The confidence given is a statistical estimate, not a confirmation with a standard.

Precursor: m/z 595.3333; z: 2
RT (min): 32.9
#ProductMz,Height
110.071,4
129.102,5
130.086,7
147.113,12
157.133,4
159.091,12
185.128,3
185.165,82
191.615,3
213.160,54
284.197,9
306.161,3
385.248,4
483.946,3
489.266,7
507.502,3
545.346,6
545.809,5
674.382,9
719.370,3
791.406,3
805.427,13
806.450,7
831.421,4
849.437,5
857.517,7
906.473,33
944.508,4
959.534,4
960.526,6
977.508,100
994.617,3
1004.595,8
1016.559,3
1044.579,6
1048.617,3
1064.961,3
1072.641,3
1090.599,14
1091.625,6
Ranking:
#1 VLATMERLEK (99%)
Mods: none
Calculated monoisotopic mass: 1188.6536 Da
Protein: Alpha-catulin (CTNNAL1, Q9UBT7)
Neutral mass: 1188.652 Da
Interpreted peaks: y8 (977.508); a2 (185.165); b2 (213.160); y7 (906.473); y9 (1090.599); y6 (805.427); y1 (147.113); y5 (674.382); b3 (284.197); y1-NH3 (130.086); y8²⁺ (489.266); y4 (545.346); y1-H2O (129.102); y9²⁺ (545.809); b4 (385.248); LA-CO internal (157.133); LA internal (185.128)

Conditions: The specimen is from Homo sapiens. The proteins underwent trypsin digestion. Spectra were acquired by HCD fragmentation.